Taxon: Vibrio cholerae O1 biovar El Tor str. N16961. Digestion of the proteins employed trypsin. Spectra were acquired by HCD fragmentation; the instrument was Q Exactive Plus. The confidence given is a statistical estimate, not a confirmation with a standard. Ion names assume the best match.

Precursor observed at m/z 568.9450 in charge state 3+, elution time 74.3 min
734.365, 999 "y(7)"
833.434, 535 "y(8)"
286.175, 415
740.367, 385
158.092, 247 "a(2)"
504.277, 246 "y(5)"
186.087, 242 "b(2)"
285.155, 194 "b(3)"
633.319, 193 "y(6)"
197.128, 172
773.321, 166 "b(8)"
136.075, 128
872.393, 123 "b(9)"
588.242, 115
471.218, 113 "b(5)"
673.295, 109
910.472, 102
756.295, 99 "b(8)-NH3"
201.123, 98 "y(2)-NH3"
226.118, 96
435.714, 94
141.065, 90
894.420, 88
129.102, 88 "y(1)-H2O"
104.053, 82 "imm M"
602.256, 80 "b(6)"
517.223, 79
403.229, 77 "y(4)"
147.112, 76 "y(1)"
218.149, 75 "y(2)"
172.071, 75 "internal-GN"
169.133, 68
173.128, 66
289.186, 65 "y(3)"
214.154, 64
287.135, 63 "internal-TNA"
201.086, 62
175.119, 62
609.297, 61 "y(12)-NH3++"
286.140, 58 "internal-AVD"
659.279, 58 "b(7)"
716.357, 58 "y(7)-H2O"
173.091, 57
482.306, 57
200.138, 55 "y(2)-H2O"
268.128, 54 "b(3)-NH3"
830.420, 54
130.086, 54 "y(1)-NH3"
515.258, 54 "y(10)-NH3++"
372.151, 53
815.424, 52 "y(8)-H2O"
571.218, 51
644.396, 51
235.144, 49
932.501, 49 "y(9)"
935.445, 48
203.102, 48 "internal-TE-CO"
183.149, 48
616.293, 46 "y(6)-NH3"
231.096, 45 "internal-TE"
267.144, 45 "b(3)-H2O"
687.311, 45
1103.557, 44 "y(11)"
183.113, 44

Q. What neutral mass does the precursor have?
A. Multiplying (m/z − 1.00728) by 3 gives a neutral mass of 1703.813 Da.

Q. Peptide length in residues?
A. A total of 17 residues.

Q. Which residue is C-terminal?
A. Lysine, symbol K.

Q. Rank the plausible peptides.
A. NAVDAMGNVVTETNAAK
Estimated confidence: high
Runners-up: n/a

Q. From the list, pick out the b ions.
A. b2, b3, b5, b6, b7, b8 and b9.

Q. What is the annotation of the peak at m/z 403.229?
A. m/z 403.229: y(4), the last 4 residues (NAAK), charge 1+.